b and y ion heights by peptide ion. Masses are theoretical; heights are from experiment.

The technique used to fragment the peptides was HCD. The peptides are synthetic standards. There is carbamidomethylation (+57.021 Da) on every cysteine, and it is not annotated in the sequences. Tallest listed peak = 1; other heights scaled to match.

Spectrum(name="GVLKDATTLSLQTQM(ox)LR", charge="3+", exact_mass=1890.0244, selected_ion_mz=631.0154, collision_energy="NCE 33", data={
    157.097: (0.130, "b2"),
    175.119: (0.290, "y1"),
    270.181: (0.070, "b3"),
    282.152: (0.030, "y4^2+"),
    288.203: (0.180, "y2"),
    332.676: (0.030, "y5^2+"),
    396.705: (0.050, "y6^2+"),
    398.276: (0.030, "b4"),
    435.238: (0.190, "y3"),
    450.263: (0.040, "b9^2+"),
    453.247: (0.020, "y7^2+"),
    493.779: (0.110, "b10^2+"),
    513.303: (0.090, "b5"),
    563.297: (0.350, "y4"),
    584.340: (0.110, "b6"),
    614.351: (0.020, "b12^2+"),
    664.345: (1.000, "y5"),
    685.388: (0.220, "b7"),
    786.436: (0.510, "b8"),
    792.403: (0.850, "y6"),
    802.422: (0.030, "b15^2+"),
    899.520: (0.160, "b9"),
    905.487: (0.210, "y7"),
    986.552: (0.220, "b10"),
    992.519: (0.290, "y8"),
    1099.636: (0.040, "b11"),
    1105.603: (0.020, "y9")
})

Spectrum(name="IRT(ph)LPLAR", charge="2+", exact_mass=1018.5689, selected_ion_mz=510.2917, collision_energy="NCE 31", data={
    175.119: (0.840, "y1"),
    228.650: (0.030, "y4^2+"),
    246.156: (0.120, "y2"),
    270.192: (0.280, "b2"),
    331.175: (0.040, "b5^2+"),
    451.206: (0.280, "b3"),
    453.750: (0.160, "y7^2+"),
    456.293: (1.000, "y4"),
    564.291: (0.060, "b4"),
    569.377: (0.990, "y5"),
    774.427: (0.140, "b6"),
    845.464: (0.240, "b7")
})

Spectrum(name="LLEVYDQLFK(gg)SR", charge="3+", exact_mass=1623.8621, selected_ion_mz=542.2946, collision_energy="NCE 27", data={
    175.119: (0.080, "y1"),
    227.175: (0.490, "b2"),
    262.151: (0.270, "y2"),
    326.182: (0.130, "y4^2+"),
    356.218: (0.170, "b3"),
    382.724: (0.050, "y5^2+"),
    446.754: (0.040, "y6^2+"),
    455.286: (0.100, "b4"),
    504.289: (0.470, "y3"),
    585.799: (0.360, "y8^2+"),
    618.350: (0.040, "b5"),
    635.333: (0.130, "y9^2+"),
    651.357: (1.000, "y4"),
    699.854: (0.500, "y10^2+"),
    733.377: (0.060, "b6"),
    756.396: (0.160, "y11^2+"),
    764.441: (0.400, "y5"),
    861.435: (0.170, "b7"),
    892.500: (0.170, "y6"),
    974.519: (0.050, "b8"),
    1007.527: (0.250, "y7"),
    1170.590: (0.210, "y8")
})